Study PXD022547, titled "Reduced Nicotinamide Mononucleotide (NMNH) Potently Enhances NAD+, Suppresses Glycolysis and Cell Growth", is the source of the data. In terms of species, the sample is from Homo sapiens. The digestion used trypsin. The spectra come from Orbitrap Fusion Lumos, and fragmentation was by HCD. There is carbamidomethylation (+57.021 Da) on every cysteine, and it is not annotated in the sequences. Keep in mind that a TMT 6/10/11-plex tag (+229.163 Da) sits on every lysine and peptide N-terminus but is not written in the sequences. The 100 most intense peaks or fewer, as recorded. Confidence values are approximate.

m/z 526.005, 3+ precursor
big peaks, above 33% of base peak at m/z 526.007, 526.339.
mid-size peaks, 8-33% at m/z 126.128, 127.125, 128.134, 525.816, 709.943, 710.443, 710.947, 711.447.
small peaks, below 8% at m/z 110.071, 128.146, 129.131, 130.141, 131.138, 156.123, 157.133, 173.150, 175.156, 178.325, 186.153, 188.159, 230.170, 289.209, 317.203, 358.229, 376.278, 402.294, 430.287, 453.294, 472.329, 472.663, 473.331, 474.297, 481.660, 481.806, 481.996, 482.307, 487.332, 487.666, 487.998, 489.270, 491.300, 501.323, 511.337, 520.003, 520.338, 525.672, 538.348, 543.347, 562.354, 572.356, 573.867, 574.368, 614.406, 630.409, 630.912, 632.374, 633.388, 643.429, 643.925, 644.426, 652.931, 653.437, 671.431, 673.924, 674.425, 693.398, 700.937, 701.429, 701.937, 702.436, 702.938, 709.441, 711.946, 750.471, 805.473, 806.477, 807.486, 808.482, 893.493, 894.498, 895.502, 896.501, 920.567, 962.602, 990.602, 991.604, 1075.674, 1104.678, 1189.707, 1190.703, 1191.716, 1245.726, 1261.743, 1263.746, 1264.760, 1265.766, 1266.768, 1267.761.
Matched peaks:
ion	m/z
y(2) +KD	491.300
y(4)^2 +GK	453.294
y(5) +G	962.602
y(5)^2	481.806
y(6) +L	1075.674
y(6)^2	538.348
y(7)^2 +A	573.867
y(8)^2 +L	630.409
b(1) +S	317.203
b(2) +L	430.287
b(3) +A	501.323
b(4) +L	614.406
b(5) +G	671.431
b(6)-H2O	710.443
a(1)	289.209
a(2)	402.294
a(5)	643.429
precursor-H2O^3	520.003
precursor^3	526.007
whole tag	230.170
tag reporter	126.128
tag reporter	127.125
tag reporter	128.134
tag reporter	129.131
tag reporter	130.141
tag reporter	131.138
y(5)^2+i	482.307
precursor-H2O^3+i	520.338
precursor^3+i	526.339
y(7)^2+i	574.368
y(8)^2+i	630.912
b(6)-H2O+i	711.447
Assignment: SLALGGKKD [high]
Chemical formula: C62[13C]12H129N14[15N]3O19
Explained intensity: 69%
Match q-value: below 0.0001
From protein: Pyrroline-5-carboxylate reductase 2 (PYCR2, Q96C36)
Species: Homo sapiens
Measured neutral mass: 1574.993 Da
Stretches of unproven order: G6-K7, K8-D9